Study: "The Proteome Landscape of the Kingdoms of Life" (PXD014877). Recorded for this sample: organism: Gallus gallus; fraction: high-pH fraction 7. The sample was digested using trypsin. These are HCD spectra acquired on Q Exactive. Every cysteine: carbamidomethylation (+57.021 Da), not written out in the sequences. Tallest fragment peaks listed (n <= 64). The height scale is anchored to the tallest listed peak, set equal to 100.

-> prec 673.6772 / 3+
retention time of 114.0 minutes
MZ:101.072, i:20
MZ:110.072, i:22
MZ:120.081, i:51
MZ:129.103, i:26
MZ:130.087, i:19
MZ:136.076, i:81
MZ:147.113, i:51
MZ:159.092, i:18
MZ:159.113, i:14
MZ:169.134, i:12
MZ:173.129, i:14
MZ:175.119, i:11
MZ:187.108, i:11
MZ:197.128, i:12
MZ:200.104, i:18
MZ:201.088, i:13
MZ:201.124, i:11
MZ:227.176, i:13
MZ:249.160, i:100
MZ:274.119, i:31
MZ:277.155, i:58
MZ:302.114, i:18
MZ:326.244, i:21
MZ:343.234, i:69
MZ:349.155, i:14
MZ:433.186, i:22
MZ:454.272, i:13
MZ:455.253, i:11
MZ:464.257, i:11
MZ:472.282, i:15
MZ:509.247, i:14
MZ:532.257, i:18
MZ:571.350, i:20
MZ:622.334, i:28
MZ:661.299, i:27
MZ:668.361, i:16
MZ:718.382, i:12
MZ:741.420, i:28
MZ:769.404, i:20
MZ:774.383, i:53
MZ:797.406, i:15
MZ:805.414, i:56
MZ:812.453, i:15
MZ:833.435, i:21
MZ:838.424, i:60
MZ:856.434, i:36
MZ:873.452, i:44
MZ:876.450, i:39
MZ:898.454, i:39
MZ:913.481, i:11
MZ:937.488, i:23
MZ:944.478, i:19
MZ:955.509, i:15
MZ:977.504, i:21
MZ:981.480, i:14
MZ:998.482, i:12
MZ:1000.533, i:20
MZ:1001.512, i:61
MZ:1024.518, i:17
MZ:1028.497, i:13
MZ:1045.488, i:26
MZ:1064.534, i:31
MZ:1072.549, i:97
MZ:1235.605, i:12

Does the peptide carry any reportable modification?
Yes. Modification entry: oxidation on M14.

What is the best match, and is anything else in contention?
VNTHGIFSVSTASM[Oxidation]VEPVK
How sure: 0.99

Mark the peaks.
110.07 (imm. H), 120.08 (imm. F), 129.10 (y1-H2O), 130.09 (y1-NH3), 147.11 (y1), 343.23 (y3), 454.27 (y4-H2O), 455.25 (y4-NH3), 472.28 (y4), 509.25 (b5), 571.35 (y5), 622.33 (b6), 718.38 (y6), 741.42 (y7-CH4SO), 769.40 (b7), 774.38 (b15 2+), 805.41 (y7), 812.45 (y8-CH4SO), 838.42 (b8-H2O), 856.43 (b8), 876.45 (y8), 937.49 (b9-H2O), 955.51 (b9), 977.50 (y9), 1000.53 (y10-CH4SO), 1024.52 (b10-H2O), 1064.53 (y10)
Probable co-eluting peptide: DWM[Oxidation]TESFSSLK, charge 2, m/z 673.80; its peaks: 302.11 (b2), 668.36 (y6), 797.41 (y7), 898.45 (y8), 1045.49 (y9)